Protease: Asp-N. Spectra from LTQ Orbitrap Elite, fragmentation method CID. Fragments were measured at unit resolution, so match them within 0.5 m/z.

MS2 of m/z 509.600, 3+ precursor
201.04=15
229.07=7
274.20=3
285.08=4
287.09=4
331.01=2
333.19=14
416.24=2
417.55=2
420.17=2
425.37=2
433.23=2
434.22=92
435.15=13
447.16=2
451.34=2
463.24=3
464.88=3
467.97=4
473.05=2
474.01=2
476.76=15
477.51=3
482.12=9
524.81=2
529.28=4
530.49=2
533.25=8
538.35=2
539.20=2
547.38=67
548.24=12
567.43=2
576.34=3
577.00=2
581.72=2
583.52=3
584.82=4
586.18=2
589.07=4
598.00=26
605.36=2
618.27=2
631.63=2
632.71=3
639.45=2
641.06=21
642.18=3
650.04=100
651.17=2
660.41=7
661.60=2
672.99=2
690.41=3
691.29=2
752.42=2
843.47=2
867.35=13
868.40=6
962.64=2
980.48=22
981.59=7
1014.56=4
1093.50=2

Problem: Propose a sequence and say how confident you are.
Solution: DLFHPEQLITGKE [very high, 99%]

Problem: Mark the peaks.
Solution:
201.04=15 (a_2)
229.07=7 (b_2)
274.20=3 (y_5^2+)
285.08=4 (?)
287.09=4 (?)
331.01=2 (?)
333.19=14 (y_3)
416.24=2 (?)
417.55=2 (?)
420.17=2 (?)
425.37=2 (?)
433.23=2 (?)
434.22=92 (y_4)
435.15=13 (y_4 13C)
447.16=2 (?)
451.34=2 (?)
463.24=3 (?)
464.88=3 (?)
467.97=4 (?)
473.05=2 (?)
474.01=2 (?)
476.76=15 (?)
477.51=3 (?)
482.12=9 (b_8-H2O^2+ or b_8-NH3^2+)
524.81=2 (?)
529.28=4 (y_5-H2O)
530.49=2 (?)
533.25=8 (?)
538.35=2 (b_9-H2O^2+)
539.20=2 (?)
547.38=67 (y_5 or b_9^2+)
548.24=12 (?)
567.43=2 (?)
576.34=3 (y_10^2+)
577.00=2 (?)
581.72=2 (?)
583.52=3 (?)
584.82=4 (?)
586.18=2 (?)
589.07=4 (?)
598.00=26 (b_10^2+)
605.36=2 (?)
618.27=2 (?)
631.63=2 (?)
632.71=3 (?)
639.45=2 (?)
641.06=21 (y_11-H2O^2+)
642.18=3 (?)
650.04=100 (y_11^2+)
651.17=2 (?)
660.41=7 (y_6)
661.60=2 (y_6 13C)
672.99=2 (?)
690.41=3 (b_12^2+)
691.29=2 (?)
752.42=2 (?)
843.47=2 (?)
867.35=13 (b_7)
868.40=6 (b_7 13C)
962.64=2 (?)
980.48=22 (b_8)
981.59=7 (b_8 13C)
1014.56=4 (y_9)
1093.50=2 (b_9)